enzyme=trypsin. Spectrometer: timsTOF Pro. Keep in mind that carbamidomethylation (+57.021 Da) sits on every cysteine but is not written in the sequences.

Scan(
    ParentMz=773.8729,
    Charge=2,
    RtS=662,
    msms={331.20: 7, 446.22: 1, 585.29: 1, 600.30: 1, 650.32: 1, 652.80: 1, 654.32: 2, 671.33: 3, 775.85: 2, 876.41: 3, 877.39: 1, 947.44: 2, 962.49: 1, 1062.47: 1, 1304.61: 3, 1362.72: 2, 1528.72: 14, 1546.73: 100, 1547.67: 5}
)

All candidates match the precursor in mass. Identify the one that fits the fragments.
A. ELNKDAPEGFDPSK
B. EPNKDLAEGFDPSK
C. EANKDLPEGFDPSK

Choice A, ELNKDAPEGFDPSK.

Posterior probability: 99%
Fragment assignments: y3 (331.20), y4 (446.22), y6 (650.32), y8 (876.41), y9 (947.44), y10 (1062.47), y12 (1304.61), y12²⁺ (652.80), b5 (600.30), b6 (671.33), p (1546.73)